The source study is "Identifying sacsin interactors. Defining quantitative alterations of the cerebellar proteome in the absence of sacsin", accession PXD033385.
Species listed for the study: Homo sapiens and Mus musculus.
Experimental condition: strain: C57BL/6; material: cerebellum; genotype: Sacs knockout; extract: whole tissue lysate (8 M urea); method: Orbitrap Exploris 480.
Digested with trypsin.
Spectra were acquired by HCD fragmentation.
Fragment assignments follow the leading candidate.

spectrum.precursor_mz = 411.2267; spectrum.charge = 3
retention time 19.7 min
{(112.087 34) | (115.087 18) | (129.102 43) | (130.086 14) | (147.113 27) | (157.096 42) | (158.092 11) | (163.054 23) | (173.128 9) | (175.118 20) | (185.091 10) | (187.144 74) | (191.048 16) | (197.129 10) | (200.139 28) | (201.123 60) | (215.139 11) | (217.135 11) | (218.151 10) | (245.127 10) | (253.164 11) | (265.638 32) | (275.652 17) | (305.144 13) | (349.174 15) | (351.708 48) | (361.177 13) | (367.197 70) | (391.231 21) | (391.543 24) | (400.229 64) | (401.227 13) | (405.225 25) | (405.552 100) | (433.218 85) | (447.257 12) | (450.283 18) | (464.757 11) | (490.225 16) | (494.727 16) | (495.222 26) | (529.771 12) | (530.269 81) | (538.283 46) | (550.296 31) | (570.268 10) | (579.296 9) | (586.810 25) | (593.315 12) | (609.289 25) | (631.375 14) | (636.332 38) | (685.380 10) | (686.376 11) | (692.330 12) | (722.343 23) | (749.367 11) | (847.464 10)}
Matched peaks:
m/z 405.552: precursor-NH3^3+
m/z 433.218: b3
m/z 530.269: y6
m/z 400.229: b6^2+
m/z 351.708: b5^2+
m/z 538.283: y10^2+
m/z 112.087: imm R-NH3
m/z 265.638: y6^2+
m/z 405.225: precursor-H2O^3+
m/z 391.231: b6-H2O^2+
m/z 175.118: y1
m/z 529.771: y10-NH3^2+
m/z 686.376: y7
m/z 464.757: y9^2+
m/z 158.092: y1-NH3
m/z 685.380: b5-NH3
Candidate: RFELRPGSGGR
Reliability: confident, 99%
Alternatives: none close
Modified residues: none | Formula: C52H86N20O15 | Monoisotopic mass: 1230.6582 Da | Matched intensity: 40% | Protein match: 5-oxoprolinase (Oplah, Q8K010) | Protein positions: 1161-1171 | Neutral mass: 1230.658 Da | Residues whose order the peaks leave open: G7-G10